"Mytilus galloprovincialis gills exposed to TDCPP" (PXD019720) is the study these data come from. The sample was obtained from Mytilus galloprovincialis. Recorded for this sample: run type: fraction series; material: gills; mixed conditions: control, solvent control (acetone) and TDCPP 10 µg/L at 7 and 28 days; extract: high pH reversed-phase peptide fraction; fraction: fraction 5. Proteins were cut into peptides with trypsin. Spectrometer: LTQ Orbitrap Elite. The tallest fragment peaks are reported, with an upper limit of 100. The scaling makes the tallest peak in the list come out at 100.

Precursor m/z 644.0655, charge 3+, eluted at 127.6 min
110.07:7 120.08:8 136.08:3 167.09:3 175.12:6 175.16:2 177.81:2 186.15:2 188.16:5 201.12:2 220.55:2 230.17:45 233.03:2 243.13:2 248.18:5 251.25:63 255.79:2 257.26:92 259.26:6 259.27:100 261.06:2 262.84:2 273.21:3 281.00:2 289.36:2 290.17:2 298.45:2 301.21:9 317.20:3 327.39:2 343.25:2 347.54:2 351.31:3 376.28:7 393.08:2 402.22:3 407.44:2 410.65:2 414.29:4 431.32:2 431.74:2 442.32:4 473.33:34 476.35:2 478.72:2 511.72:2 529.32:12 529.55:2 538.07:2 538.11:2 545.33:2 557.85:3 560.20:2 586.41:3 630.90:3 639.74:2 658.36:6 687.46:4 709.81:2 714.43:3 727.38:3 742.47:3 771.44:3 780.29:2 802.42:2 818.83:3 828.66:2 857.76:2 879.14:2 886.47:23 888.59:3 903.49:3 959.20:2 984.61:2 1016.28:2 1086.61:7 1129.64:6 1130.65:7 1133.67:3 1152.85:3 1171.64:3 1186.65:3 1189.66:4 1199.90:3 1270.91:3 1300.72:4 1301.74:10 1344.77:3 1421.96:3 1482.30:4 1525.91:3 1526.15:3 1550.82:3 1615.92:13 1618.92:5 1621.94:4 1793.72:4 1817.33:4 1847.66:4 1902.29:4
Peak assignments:
intact tag 230.17
y2 473.33
b6 886.47
b3 529.32
b1 301.21
y1 376.28
b4 658.36
b2 414.29
y4 687.46
b5 771.44
a1 273.21
b8 1344.77
y3 586.41
Possible peptides:
#1 (+229.16)-ALDELDK(+229.16)TIPK(+229.16) - 99%
PTMs: a TMT 6/10/11-plex tag on the N-terminus, a TMT 6/10/11-plex tag on K7 and a TMT 6/10/11-plex tag on K11 | Formula: C79[13C]12H155N16[15N]3O25 | Error: -0.4 ppm | Bond coverage: 10 of 10 | Source protein: Rho GTPase-activating protein 17/44 (MGAL_10B048851, A0A8B6CSD0) | Location: 235-245